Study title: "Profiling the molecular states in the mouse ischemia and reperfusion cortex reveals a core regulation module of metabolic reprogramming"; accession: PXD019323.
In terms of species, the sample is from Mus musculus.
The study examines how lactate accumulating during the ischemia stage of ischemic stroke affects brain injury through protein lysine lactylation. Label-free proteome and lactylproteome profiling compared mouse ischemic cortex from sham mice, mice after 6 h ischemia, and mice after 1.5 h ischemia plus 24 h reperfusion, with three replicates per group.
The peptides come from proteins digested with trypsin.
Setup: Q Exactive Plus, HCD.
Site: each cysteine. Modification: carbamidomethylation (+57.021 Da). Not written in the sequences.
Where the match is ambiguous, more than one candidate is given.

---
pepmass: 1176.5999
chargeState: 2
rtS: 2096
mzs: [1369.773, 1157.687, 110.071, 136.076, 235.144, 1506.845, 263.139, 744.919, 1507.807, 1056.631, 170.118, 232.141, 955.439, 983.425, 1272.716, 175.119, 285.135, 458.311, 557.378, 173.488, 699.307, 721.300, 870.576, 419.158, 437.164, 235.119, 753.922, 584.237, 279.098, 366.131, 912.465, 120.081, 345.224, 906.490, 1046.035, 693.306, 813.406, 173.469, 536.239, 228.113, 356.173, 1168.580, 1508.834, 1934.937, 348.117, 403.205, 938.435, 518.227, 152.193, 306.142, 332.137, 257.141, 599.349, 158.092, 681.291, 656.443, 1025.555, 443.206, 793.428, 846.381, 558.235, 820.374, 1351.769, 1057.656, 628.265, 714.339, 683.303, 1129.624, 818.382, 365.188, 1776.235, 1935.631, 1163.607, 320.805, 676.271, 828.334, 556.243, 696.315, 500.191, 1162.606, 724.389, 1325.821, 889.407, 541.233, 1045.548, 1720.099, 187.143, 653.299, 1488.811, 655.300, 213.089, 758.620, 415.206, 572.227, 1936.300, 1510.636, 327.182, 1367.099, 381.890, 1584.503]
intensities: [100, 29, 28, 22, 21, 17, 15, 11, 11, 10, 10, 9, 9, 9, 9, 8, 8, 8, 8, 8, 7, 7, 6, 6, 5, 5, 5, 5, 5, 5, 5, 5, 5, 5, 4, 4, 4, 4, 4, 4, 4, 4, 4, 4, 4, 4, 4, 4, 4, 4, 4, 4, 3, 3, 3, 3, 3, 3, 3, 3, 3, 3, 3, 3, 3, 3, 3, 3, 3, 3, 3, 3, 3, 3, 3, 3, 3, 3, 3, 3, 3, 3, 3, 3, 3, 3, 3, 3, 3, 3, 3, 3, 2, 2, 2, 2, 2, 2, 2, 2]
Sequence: YVYDSAFHPDTGEK[hydroxyisobutyryl]VVLIGR (fairly confident)
Modified residues: hydroxyisobutyrylation on K14
Formula: C108H162N26O33
Theoretical neutral mass: 2351.1798 Da
Precursor mass error: +2.3 ppm
Backbone bonds with an ion: 16 of 19
Measured neutral mass: 2351.185 Da
Order not shown by the fragments: Y1-V2, Y3-D4, G12-E13
Interpreted peaks: y1 +R (175.119) | y2 +G (232.141) | y3 +I (345.224) | y4 +L (458.311) | y5 +V (557.378) | y6 +V (656.443) | y7 +K[hydroxyisobutyryl] (870.576) | y9 +GE (1056.631) | y10 +T (1157.687) | y11 +D (1272.716) | y12 +P (1369.773) | y13 +H (1506.845) | y13 2+ (753.922) | y16 2+ +SAF (906.490) | y18 2+ +YD (1045.548) | b2 +YV (263.139) | b4 +YD (541.233) | b5 +S (628.265) | b6 +A (699.307) | b7 +F (846.381) | b8 +H (983.425) | y1-NH3 (158.092) | y12-H2O (1351.769) | y13-H2O (1488.811) | y13-H2O 2+ (744.919) | b6-H2O (681.291) | b15-H2O 2+ (889.407) | a2 (235.144) | a8 (955.439) | int PD (213.089) | int HP (235.119) | int FH-CO (257.141) | int YD (279.098) | int FH (285.135) | int AFH (356.173) | int YDS (366.131) | int SAFH (443.206) | immonium H (110.071) | immonium F (120.081) | immonium Y (136.076)